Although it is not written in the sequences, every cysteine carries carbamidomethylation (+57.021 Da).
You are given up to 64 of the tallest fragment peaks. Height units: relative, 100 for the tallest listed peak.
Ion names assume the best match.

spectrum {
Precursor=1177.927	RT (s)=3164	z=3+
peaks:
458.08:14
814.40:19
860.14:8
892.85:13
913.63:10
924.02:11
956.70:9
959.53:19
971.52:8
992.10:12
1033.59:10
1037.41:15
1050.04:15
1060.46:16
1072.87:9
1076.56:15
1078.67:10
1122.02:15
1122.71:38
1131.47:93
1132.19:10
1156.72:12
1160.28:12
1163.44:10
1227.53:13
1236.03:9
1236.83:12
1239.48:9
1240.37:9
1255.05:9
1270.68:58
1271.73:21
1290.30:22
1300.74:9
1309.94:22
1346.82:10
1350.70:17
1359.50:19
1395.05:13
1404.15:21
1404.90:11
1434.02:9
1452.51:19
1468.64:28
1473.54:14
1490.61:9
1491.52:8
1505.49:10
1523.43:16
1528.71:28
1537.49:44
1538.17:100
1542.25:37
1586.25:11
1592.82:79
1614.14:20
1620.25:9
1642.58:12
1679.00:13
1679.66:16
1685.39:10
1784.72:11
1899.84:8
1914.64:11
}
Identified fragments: 458.08: y4 | 814.40: y8 | 913.63: y9 +V | 1060.46: y10 +F | 1270.68: y12 +PL | 1490.61: y14 +GY | 860.14: y16²⁺ +VE | 924.02: y17²⁺ +K | 959.53: y18²⁺ +A | 1239.48: y24²⁺ | 1290.30: y25²⁺ +T | 1346.82: y26²⁺ +L | 1404.15: y27²⁺ +D | 1468.64: y28²⁺ +E | 1542.25: y29²⁺ +F | 1592.82: y30²⁺ +T | 1642.58: y31²⁺ +V | 1050.04: b20²⁺ | 1236.83: b23²⁺ +YPL | 1359.50: b25²⁺ +FV | 1452.51: b27²⁺ +AD | 1538.17: b29²⁺ +GL | 1586.25: b30²⁺ +P | 1679.66: b32²⁺ +GE | 1227.53: b23-H2O²⁺ | 1350.70: b25-H2O²⁺ | 1528.71: b29-H2O²⁺ | 1037.41: y20²⁺ or b9-NH3 | 1122.71: b21-H2O²⁺ or y22-H2O²⁺ | 1131.47: b21²⁺ or y22²⁺ | 1395.05: b26²⁺ or y27-H2O²⁺ | 1271.73: y12 iso1 | 1491.52: y14 iso1
Putative peptide: M[Oxidation]TVTFEDLTSEGMGVAKVEGYPLFVADGLPGER 0.90
Modified residues: oxidation on M1; Molecular formula: C156H243N37O52S2; Monoisotopic mass: 3530.6949 Da; Explained intensity: 68%; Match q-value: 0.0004; From protein: 23S rRNA m(5)U-1939 methyltransferase (C8U37_10689, A0A2T5IMB5); Location: 16-48; Organism: Trichococcus patagoniensis

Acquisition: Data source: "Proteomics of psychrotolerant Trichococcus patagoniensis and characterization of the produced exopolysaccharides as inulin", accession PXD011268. Sample organism: Trichococcus patagoniensis. The sample: strain: DSM 18806T; material: cells; treatment: growth at 0 °C; extract: French press lysate, in-gel tryptic digest; fraction: gel slice b. enzyme=trypsin. Tandem mass spectra were obtained on LTQ Orbitrap by means of CID fragmentation. The fragment scans are low resolution (about ±0.5 m/z).